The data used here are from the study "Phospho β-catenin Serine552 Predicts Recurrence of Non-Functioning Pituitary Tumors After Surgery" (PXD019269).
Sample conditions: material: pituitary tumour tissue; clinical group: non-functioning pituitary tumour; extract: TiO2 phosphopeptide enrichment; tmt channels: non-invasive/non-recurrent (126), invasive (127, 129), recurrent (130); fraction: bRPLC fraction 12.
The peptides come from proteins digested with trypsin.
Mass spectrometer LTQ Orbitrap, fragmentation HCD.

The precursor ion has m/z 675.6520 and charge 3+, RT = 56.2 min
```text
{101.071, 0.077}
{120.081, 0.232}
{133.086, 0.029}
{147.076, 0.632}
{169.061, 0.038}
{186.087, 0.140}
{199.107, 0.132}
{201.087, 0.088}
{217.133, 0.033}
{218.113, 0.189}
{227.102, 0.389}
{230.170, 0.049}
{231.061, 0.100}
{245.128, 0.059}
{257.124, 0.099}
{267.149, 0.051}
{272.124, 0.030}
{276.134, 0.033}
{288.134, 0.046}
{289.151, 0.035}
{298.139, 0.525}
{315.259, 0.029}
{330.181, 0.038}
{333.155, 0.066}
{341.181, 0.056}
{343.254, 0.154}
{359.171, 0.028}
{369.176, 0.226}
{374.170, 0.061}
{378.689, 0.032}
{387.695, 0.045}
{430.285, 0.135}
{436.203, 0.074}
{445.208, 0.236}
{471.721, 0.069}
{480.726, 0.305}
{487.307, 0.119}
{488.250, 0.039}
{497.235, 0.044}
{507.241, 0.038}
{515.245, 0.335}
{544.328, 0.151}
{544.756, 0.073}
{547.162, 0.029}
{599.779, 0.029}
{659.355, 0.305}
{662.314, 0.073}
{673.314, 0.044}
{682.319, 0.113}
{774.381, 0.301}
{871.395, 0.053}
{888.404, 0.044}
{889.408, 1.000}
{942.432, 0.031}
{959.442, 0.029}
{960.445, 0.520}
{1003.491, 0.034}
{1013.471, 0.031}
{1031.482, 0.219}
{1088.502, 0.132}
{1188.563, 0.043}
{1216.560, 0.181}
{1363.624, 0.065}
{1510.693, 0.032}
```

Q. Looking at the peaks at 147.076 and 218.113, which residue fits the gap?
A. A gap of 71.037 fits alanine (A), residue mass 71.037.

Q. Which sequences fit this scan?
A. [+229.1629]-LSGGDDDAAGQFFPEAAQ
Certainty: 99%
Alternative assignments: none

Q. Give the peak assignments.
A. 101.071 -> imm(Q) | 120.081 -> imm(F) | 147.076 -> y1 | 186.087 -> internal-GQ | 199.107 -> internal-PE-CO | 201.087 -> y2-NH3 | 217.133 -> internal-FP-CO | 218.113 -> y2 | 227.102 -> internal-PE | 230.170 -> intact tag | 231.061 -> internal-DD | 245.128 -> internal-FP | 257.124 -> internal-AGQ | 272.124 -> y3-NH3 | 276.134 -> internal-QF | 289.151 -> y3 | 298.139 -> internal-PEA | 315.259 -> a1 | 333.155 -> internal-GQF | 343.254 -> b1 | 369.176 -> internal-PEAA | 374.170 -> internal-FPE | 430.285 -> b2 | 445.208 -> internal-FPEA | 487.307 -> b3 | 497.235 -> y5-H2O | 515.245 -> y5 | 544.328 -> b4 | 659.355 -> b5 | 662.314 -> y6 | 774.381 -> b6 | 871.395 -> b7-H2O | 889.408 -> b7 | 942.432 -> b8-H2O | 960.445 -> b8 | 1003.491 -> a9 | 1013.471 -> b9-H2O | 1031.482 -> b9 | 1088.502 -> b10 | 1188.563 -> a11 | 1216.560 -> b11 | 1363.624 -> b12 | 1510.693 -> b13

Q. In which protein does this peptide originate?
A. Annexin A6 (ANXA6, P08133), residues 320 to 337.